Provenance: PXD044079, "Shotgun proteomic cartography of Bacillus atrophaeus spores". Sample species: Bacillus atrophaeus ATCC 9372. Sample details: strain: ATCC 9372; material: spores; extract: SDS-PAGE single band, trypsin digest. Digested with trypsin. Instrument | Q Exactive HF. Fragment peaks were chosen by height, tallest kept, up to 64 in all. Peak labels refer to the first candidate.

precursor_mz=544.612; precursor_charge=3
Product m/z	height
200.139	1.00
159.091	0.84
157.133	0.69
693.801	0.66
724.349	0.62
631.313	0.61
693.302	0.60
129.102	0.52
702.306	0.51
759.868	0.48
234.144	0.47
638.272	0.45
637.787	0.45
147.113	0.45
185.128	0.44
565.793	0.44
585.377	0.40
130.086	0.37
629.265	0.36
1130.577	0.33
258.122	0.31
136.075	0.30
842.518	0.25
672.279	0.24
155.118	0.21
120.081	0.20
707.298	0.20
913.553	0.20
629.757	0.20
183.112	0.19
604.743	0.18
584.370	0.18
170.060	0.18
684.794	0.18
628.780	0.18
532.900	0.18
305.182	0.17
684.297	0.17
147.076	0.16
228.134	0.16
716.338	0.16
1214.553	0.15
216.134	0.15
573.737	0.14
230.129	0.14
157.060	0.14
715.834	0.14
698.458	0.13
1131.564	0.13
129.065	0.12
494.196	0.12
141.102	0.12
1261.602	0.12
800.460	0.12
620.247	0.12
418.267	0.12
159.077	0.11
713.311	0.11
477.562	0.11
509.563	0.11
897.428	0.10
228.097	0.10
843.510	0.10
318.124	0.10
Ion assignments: y1 (147.113) | y2 (234.144) | y3 (305.182) | y4 (418.267) | y7 (800.460) | y10 (1130.577) | y10(2+) (565.793) | y11 (1261.602) | y11(2+) (631.313) | y12(2+) (724.349) | y13(2+) (759.868) | b2 (185.128) | b10 (1214.553) | y1-H2O (129.102) | y1-NH3 (130.086) | y2-H2O (216.134) | y12-NH3(2+) (715.834) | a2 (157.133) | W immonium (159.091) | y12-NH3(2+)+i (716.338)
Assignment: IAWMTNDRPEIASK (99%)
Formula: C71H114N20O22S | Theoretical neutral mass: 1630.8137 Da | Cleavages seen: 9 of 13 | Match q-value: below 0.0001 | Taxon: Bacillus atrophaeus | Observed mass: 1630.814 Da